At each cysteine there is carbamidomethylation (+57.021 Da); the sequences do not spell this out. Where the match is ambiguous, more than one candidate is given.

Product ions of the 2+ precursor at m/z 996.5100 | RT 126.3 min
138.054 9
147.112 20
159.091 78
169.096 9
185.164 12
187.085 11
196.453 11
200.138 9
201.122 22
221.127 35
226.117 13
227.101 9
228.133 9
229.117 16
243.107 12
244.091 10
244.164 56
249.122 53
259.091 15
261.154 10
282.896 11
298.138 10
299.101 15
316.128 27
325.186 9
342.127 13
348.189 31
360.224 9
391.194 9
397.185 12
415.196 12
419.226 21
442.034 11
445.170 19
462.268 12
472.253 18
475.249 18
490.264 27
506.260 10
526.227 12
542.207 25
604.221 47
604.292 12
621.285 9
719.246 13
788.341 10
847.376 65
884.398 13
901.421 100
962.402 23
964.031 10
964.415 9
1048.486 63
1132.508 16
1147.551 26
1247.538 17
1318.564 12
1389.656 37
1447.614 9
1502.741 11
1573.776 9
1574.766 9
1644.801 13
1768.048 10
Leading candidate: TFVAAINQVFPAEEDVNK (99%)
Modifications: none; Molecular formula: C90H138N22O29; Calculated monoisotopic mass: 1991.0000 Da; Precursor mass error: +2.7 ppm; Intensity explained: 48%; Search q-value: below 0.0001; From protein: Unconventional myosin-VI (MYO6, A0A671USU8); Position in protein: 40-57; Protein's organism: Sparus aurata; Precursor neutral mass: 1991.005 Da
Ions assigned: 147.112 y1 | 169.096 internal PA | 200.138 internal IN-28 | 221.127 a2 | 228.133 internal IN | 243.107 internal NQ | 249.122 b2 | 259.091 internal EE | 261.154 y2 | 298.138 internal PAE | 348.189 b3 | 360.224 y3 | 419.226 b4 | 462.268 a5 | 472.253 b5-18 | 475.249 y4 | 490.264 b5 | 542.207 internal PAEED | 604.292 y5 | 884.398 y8-17 | 901.421 y8 | 1048.486 y9 | 1147.551 y10 | 1389.656 y12 | 1502.741 y13 | 1573.776 y14 | 1644.801 y15

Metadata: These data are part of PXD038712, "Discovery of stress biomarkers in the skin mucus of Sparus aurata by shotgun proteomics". The sample derives from Sparus aurata. The digestion used trypsin. The peptides were measured on Q Exactive.